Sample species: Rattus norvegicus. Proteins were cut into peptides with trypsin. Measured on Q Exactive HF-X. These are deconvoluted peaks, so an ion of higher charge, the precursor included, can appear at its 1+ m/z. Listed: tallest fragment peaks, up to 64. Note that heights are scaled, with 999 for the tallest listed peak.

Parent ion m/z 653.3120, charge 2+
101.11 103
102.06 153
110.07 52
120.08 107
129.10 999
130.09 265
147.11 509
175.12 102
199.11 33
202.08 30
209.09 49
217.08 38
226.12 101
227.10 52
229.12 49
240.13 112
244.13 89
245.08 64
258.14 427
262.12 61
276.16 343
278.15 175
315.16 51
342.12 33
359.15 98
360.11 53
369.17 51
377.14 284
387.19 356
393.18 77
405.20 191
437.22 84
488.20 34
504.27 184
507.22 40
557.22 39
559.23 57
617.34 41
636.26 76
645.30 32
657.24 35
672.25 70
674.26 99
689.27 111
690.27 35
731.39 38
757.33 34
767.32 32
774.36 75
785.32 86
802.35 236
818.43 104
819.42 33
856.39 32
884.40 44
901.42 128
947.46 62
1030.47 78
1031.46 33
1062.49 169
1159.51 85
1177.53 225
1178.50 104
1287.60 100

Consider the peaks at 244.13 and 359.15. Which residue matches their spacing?
The distance between the peaks is 115.02, which fits the residue mass of aspartate (D), 115.03.

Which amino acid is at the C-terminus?
Residue: lysine (K).

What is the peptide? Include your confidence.
KDDESNLVEEK
Match probability: 0.99

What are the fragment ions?
147.11 [y1 +K] | 276.16 [y2 +E] | 405.20 [y3 +E] | 504.27 [y4 +V] | 617.34 [y5 +L] | 731.39 [y6 +N] | 818.43 [y7 +S] | 947.46 [y8 +E] | 1062.49 [y9 +D] | 1177.53 [y10 +D] | 244.13 [b2 +KD] | 359.15 [b3 +D] | 488.20 [b4 +E] | 689.27 [b6 +SN] | 802.35 [b7 +L] | 901.42 [b8 +V] | 1030.47 [b9 +E] | 1159.51 [b10 +E] | 129.10 [y1-H2O] | 130.09 [y1-NH3] | 258.14 [y2-H2O] | 387.19 [y3-H2O] | 226.12 [b2-H2O] | 227.10 [b2-NH3] | 557.22 [b5-H2O] | 672.25 [b6-NH3] | 785.32 [b7-NH3] | 884.40 [b8-NH3] | 507.22 [b9-NH3(2+)] | 101.11 [a1] | 774.36 [a7] | 202.08 [internal SN] | 217.08 [internal ES] | 229.12 [internal VE] | 245.08 [internal DE] | 315.16 [internal SNL] | 102.06 [immonium E]